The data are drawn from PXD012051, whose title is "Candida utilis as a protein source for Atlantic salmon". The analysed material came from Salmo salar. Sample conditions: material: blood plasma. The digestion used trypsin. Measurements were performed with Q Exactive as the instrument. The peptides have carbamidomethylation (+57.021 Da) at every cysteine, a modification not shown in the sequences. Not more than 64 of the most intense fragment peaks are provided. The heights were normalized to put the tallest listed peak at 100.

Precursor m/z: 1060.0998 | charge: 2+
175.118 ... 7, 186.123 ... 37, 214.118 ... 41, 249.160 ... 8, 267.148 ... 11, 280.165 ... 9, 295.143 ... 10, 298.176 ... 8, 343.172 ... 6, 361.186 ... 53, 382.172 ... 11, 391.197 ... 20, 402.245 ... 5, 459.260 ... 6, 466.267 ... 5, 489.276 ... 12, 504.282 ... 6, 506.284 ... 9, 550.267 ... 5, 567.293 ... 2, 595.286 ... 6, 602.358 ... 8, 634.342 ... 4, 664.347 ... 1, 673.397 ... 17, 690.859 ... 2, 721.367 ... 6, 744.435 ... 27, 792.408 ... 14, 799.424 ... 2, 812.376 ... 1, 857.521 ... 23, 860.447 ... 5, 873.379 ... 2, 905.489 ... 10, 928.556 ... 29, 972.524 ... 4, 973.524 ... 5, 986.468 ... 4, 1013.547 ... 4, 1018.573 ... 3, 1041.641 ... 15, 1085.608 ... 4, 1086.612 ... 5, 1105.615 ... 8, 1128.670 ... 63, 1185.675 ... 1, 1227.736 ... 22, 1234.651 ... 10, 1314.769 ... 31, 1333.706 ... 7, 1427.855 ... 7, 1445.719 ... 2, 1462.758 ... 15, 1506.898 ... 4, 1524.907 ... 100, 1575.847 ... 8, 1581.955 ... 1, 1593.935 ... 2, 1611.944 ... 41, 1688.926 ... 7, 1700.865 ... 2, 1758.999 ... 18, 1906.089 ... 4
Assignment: NVFFSPLSVSLALAALSVGAR (near certain, 99%)
Modified residues: none | Formula: C98H159N25O27 | Precursor mass error: +0.6 ppm | Explained intensity: 76% | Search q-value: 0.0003 | Species: Salmo salar | Order not fixed by the main ion series: N1-V2, V18-A20
Annotated peaks:
m/z 175.12: y1
m/z 402.25: y4
m/z 489.28: y5
m/z 602.36: y6
m/z 673.40: y7
m/z 744.44: y8
m/z 857.52: y9
m/z 928.56: y10
m/z 1041.64: y11
m/z 1128.67: y12
m/z 1227.74: y13
m/z 1314.77: y14
m/z 1427.86: y15
m/z 1524.91: y16
m/z 1611.94: y17
m/z 1759.00: y18
m/z 1906.09: y19
m/z 214.12: b2
m/z 361.19: b3
m/z 595.29: b5
m/z 1506.90: y16-H2O
m/z 1593.94: y17-H2O
m/z 343.17: b3-H2O
m/z 186.12: a2
m/z 567.29: a5
m/z 267.15: internal FF-CO
m/z 280.17: internal SPL-H2O
m/z 295.14: internal FF
m/z 298.18: internal SPL
m/z 382.17: internal FFS